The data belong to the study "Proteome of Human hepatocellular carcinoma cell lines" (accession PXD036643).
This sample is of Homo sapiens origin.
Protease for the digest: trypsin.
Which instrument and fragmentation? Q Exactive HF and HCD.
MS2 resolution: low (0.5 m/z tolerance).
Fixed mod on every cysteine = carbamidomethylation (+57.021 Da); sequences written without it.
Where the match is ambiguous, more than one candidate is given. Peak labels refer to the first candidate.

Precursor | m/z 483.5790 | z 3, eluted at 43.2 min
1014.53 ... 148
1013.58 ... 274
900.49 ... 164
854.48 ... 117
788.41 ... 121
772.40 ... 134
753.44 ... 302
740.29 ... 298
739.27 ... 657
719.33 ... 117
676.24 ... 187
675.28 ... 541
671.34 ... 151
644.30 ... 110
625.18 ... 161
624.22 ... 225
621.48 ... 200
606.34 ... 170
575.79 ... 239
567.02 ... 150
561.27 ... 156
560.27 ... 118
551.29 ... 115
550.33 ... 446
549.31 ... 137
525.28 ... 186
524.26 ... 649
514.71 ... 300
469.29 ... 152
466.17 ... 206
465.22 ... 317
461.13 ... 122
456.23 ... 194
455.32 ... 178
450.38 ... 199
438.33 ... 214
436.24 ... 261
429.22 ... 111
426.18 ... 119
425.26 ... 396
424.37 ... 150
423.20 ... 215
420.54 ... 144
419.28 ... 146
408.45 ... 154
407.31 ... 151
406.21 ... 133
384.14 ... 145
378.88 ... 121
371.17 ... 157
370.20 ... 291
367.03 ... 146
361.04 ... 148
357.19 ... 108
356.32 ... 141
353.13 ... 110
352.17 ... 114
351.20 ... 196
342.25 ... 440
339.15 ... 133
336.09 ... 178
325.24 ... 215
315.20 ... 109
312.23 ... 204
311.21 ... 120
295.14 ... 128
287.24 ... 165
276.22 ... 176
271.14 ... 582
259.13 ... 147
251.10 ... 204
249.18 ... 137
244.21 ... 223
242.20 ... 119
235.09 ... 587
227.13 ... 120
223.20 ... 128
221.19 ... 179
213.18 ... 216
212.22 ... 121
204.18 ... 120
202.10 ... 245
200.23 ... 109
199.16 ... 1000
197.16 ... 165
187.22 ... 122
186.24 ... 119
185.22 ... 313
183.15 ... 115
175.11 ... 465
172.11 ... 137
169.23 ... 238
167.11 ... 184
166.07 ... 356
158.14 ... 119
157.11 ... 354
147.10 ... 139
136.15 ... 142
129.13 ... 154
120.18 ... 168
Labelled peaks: y1 +R = 175.11, y2 +T = 276.22, y3 +F = 423.20, y4 +T = 524.26, y5 +F = 671.34, y6 +T = 772.40, y7 +Q = 900.49, y8 +L = 1013.58, y9(2+) +H = 575.79, b2 +SN = 202.10, b4 +PH = 436.24, b5 +L = 549.31, b6(2+) +Q = 339.15, y1-H2O = 157.11, y2-NH3 = 259.13, y3-NH3 = 406.21, a3 = 271.14, imm. F = 120.18, y4 isotope = 525.28, y8 isotope = 1014.53
Rank 1: SNPHLQTFTFTR [very high, 99%]
Modifications: none
Formula: C65H97N19O19
Monoisotopic mass: 1447.7208 Da
Precursor error: -3.9 ppm
Intensity explained: 23%
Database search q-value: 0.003
Protein match: Extended synaptotagmin-1 (ESYT1, Q9BSJ8)
Residues: 172-183
Protein's organism: Homo sapiens
Observed mass: 1447.715 Da